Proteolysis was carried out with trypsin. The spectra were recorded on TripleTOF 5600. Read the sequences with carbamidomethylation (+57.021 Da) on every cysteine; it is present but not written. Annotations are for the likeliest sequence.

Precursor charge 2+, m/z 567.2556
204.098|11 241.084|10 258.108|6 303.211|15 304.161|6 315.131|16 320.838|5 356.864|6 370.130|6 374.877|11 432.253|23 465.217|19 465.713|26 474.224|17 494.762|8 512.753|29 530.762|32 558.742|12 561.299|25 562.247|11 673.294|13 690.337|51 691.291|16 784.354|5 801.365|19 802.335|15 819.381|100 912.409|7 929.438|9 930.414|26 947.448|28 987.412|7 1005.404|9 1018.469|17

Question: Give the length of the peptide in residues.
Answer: Its length is 9 residues.

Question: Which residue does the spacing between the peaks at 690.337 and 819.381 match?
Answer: The residue matching the gap of 129.044 is glutamate (E), residue mass 129.043.

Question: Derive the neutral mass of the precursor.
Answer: 1132.497 Da = 2 × (m/z − 1.00728).

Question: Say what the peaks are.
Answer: 303.211 y2 +RK | 432.253 y3 +E | 561.299 y4 +E | 690.337 y5 +E | 819.381 y6 +E | 947.448 y7 +Q | 474.224 y7 2+ | 1018.469 y8 +A | 315.131 b3 +DAQ | 987.412 b8 | 801.365 y6-H2O | 929.438 y7-H2O | 930.414 y7-NH3 | 465.217 y7-H2O 2+ | 465.713 y7-NH3 2+ | 558.742 precursor-NH3 2+ | 258.108 int(QE)

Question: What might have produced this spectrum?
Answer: DAQEEEERK
Probability correct: 99%

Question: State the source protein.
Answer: Calreticulin (calr3a, A0A8C7RHI0), residues 363 to 371 (other genes whose proteins hold it: 4).

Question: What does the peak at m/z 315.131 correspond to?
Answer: Peak m/z 315.131 -> b3: the first 3 residues (DAQ), charge 1+.